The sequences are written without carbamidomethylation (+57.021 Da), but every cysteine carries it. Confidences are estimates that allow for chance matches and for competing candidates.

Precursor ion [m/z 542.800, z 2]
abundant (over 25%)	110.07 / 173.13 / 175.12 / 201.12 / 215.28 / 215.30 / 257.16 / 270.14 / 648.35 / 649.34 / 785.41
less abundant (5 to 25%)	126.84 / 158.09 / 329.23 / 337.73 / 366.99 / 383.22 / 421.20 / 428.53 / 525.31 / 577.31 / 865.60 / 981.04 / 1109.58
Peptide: SIVHAMVTAR, 99%
Mods: none
Monoisotopic mass: 1083.5859 Da
Explained intensity: 50%
Measured neutral mass: 1083.585 Da
Matched peaks: y6 = 648.35 | a2 = 173.13 | immonium H = 110.07 | y1 = 175.12 | b2 = 201.12 | y7 = 785.41 | y1-NH3 = 158.09 | y5 = 577.31

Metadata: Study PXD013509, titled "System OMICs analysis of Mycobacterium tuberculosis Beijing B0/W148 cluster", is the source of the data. The specimen is from Mycobacterium tuberculosis. The sample: material: cells; medium: Middlebrook 7H9 with OADC; extract: whole-cell lysate, in-gel trypsin digest. Enzyme: trypsin. Mass spectrometer used: Q Exactive.